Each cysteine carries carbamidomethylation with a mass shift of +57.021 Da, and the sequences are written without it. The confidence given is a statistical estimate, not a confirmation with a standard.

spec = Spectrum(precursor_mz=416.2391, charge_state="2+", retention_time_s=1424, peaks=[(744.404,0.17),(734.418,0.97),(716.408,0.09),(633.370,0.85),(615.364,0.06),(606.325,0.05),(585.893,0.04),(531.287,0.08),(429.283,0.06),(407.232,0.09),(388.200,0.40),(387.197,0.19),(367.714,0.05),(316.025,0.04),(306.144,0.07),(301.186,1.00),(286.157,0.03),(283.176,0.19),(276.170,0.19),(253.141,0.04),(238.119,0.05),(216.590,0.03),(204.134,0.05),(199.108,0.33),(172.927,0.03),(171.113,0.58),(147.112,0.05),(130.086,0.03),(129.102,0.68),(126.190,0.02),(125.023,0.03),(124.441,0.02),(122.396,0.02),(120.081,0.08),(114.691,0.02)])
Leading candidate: PTGFKPGK
ID confidence: confident, 99%
Modified residues: none; Chemical formula: C39H62N10O10; Calculated monoisotopic mass: 830.4650 Da; Precursor error: -1.7 ppm; Precursor neutral mass: 830.464 Da; Order taken from the database: G3-F4
Assignments:
- 147.112: y1
- 204.134: y2
- 301.186: y3
- 429.283: y4
- 633.370: y6
- 734.418: y7
- 367.714: y7^2+
- 199.108: b2
- 531.287: b5
- 129.102: y1-18
- 130.086: y1-17
- 283.176: y3-18
- 716.408: y7-18
- 238.119: b3-18
- 171.113: a2
- 407.232: precursor-18^2+
- 276.170: FK internal
- 306.144: TGF internal
- 120.081: imm. F

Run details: Biological source: Homo sapiens. Fragmentation method: HCD.